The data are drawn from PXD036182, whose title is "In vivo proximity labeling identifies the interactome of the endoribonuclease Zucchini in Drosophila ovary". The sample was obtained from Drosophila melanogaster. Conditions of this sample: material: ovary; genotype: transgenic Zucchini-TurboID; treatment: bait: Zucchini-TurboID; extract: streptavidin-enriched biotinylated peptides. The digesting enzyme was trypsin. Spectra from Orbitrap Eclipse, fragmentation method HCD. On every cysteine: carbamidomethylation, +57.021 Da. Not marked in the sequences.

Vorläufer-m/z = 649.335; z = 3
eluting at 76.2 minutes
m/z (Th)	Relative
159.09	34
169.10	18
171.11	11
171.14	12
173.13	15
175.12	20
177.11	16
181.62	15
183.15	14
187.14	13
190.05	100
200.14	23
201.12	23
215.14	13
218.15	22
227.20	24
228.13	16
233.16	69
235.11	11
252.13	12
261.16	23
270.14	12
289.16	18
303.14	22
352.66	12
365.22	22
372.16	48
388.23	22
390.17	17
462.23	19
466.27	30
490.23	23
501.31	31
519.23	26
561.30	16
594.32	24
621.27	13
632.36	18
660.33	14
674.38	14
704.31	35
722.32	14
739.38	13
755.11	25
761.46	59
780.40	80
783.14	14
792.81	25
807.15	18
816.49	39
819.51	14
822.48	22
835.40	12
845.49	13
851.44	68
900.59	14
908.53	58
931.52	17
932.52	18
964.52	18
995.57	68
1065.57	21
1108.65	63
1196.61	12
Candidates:
- LFPATGYMTLAWQTFAK - 0.99
PTMs: none; Chemical formula: C94H136N20O23S; Theoretical neutral mass: 1944.9808 Da; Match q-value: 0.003; Precursor neutral mass: 1944.983 Da; Termini: one end was not made by the enzyme; Order taken from the database: L1-F2, P3-Y7, A16-K17
Assignments: immonium W at 159.09, y2-H2O at 200.14, y2-NH3 at 201.12, y2 at 218.15, a2 at 233.16, PAT-H2O internal at 252.13, b2 at 261.16, PAT internal at 270.14, y3 at 365.22, y4 at 466.27, PATGY internal at 490.23, y5 at 594.32, PATGYM internal at 621.27, y6 at 780.40, y7 at 851.44, y8 at 964.52, y9 at 1065.57, y10 at 1196.61